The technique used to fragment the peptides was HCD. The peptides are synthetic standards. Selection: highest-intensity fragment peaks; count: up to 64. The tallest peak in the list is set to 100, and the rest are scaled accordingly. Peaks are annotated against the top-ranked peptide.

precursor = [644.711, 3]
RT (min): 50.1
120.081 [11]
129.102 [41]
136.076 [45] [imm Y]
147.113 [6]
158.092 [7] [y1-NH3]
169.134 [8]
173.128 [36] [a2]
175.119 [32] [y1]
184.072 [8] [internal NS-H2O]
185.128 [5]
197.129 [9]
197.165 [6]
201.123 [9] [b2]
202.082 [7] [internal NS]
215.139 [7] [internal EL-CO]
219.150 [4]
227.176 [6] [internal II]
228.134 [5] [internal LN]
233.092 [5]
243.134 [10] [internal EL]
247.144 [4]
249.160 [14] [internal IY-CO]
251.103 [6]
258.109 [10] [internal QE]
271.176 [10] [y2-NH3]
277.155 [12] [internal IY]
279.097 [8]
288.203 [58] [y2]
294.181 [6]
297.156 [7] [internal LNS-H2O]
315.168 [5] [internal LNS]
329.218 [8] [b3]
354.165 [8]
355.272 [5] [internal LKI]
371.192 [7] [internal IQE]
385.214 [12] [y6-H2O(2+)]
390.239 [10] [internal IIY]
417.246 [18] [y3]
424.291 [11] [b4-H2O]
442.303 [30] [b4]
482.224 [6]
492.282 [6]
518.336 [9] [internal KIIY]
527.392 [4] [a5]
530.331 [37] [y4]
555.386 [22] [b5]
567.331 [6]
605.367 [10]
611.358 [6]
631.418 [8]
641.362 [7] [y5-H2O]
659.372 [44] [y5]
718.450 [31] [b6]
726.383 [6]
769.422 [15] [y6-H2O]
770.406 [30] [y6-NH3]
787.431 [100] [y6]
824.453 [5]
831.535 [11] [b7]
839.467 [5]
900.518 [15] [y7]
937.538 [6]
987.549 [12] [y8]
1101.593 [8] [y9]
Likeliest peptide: SLKIIYLNSIQELEIR - very strong, 99%
Modifications: none | Calculated mass: 1931.1092 Da | Matched intensity: 79% | Precursor neutral mass: 1931.111 Da | Residues the ladder does not order: S1-L2